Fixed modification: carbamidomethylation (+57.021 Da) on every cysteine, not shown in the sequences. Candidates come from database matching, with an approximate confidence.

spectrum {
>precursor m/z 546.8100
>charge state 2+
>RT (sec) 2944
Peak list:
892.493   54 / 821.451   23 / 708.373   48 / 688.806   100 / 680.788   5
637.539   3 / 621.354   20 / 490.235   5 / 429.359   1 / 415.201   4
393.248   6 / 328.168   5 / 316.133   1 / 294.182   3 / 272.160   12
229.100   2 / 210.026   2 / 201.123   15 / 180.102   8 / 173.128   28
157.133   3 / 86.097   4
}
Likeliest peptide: SLAISPMVFK (confidence 99%)
Mods: none; Monoisotopic mass: 1091.6049 Da; Matched intensity: 58%; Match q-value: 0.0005; Stretches of unproven order: S1-L2, S5-M7, F9-K10
Fragment matches: imm(L/I) at 86.097 | a2 at 173.128 | b2 at 201.123 | int PM at 229.100 | b3 at 272.160 | y2 at 294.182 | int SPM at 316.133 | int PMV at 328.168 | y3 at 393.248 | int SPMV at 415.201 | y6 at 708.373 | y7 at 821.451 | y8 at 892.493

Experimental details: Enzyme: trypsin. Mass spectrometer used: Q Exactive.